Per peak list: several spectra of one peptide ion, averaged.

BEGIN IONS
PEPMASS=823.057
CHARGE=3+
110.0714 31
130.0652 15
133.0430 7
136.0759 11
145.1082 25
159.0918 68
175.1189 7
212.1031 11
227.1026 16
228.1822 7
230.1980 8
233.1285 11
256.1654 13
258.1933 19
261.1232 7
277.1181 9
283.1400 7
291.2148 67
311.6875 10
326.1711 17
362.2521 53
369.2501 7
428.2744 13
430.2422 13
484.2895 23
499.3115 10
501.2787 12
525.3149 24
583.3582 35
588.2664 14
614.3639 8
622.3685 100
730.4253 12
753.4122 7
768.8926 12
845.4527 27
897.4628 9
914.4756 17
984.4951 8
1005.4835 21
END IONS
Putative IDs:
- (itraq4)-IPEVFDC(cam)W(ox)FESGSMPYAK(itraq4) | 99%
Mods: an iTRAQ 4-plex tag on the N-terminus, carbamidomethylation on C7, oxidation on W8 and an iTRAQ 4-plex tag on K18; Molecular formula: C108[13C]6H163N23[15N]2O32S2; Cleavages seen: 13 of 17; Order not fixed by the main ion series: P2-E3, W8-E10, G12-S13
Identified fragments: imm C(cam) at 133.0430, imm Y at 136.0759, cleaved tag at 145.1082, imm W at 159.0918, internal PE at 227.1026, a1 at 230.1980, internal PY-CO at 233.1285, b1 at 258.1933, internal PY at 261.1232, internal FE at 277.1181, y1 at 291.2148, y4^2 at 311.6875, internal PEV at 326.1711, y2 at 362.2521, b3 at 484.2895, y3 at 525.3149, b4 at 583.3582, internal PEVFD at 588.2664, y4 at 622.3685, b5 at 730.4253, y5 at 753.4122, b6 at 845.4527, y7 at 897.4628, y8 at 984.4951, b7 at 1005.4835

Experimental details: The biological source of the sample is Plasmodium falciparum. Precursor fragmentation: HCD.